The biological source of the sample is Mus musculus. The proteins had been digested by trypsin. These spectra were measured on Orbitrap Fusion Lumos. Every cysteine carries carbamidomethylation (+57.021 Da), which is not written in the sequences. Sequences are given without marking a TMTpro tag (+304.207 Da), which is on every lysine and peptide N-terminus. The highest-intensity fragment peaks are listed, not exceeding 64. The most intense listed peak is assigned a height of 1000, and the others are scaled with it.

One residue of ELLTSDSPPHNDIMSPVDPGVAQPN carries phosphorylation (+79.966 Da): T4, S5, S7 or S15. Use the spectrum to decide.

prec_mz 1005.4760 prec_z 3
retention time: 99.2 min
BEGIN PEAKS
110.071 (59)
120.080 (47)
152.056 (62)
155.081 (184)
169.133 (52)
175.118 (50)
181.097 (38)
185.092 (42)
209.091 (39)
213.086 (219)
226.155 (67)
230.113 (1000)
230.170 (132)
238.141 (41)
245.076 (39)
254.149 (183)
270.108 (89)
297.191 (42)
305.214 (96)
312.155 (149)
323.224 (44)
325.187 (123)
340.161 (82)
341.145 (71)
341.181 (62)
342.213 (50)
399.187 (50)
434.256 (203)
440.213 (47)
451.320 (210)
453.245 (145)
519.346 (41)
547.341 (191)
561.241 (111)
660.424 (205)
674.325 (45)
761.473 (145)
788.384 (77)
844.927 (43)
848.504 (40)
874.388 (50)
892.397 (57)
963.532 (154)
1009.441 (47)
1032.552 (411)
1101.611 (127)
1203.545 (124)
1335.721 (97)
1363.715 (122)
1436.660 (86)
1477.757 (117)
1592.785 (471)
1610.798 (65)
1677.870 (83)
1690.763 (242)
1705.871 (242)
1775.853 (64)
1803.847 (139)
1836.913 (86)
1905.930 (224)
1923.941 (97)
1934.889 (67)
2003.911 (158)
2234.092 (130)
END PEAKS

Position of the modification: S7. Written out: ELLTSDS[Phospho]PPHNDIMSPVDPGVAQPN. What is seen for b5 at 848.504 and b6 at 963.532 fits S7 and does not fit S5. Localization to S7 is in line with b4 at 761.473, b5 at 848.504 and b6 at 963.532; localization to T4 is not. The site that agrees with b12 at 1690.763, b13 at 1803.847 and b14 at 1934.889 is S7 and not S15.

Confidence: secure
Explained peaks: 230.113 = y2 | 1592.785 = b12-H3PO4 | 1032.552 = b7-H3PO4 | 1705.871 = b13-H3PO4 | 1690.763 = b12 | 213.086 = y2-NH3 | 660.424 = b3 | 434.256 = b1 | 547.341 = b2 | 155.081 = PG internal | 254.149 = PGV internal | 2003.911 = b15-H2O | 963.532 = b6 | 312.155 = PVD internal | 761.473 = b4 | 453.245 = PGVAQ internal | 1803.847 = b13 | 325.187 = PGVA internal | 1363.715 = b10-H3PO4 | 1477.757 = b11-H3PO4 | 561.241 = PPHND internal | 1923.941 = b15-H3PO4 | 305.214 = whole tag | 270.108 = DPG internal | 1836.913 = b14-H3PO4 | 340.161 = y3-H2O | 341.145 = y3-NH3 | 1934.889 = b14 | 1775.853 = a13 | 110.071 = imm. H | 399.187 = SPVD internal | 674.325 = PPHNDI internal | 185.092 = SP internal | 519.346 = a2 | 848.504 = b5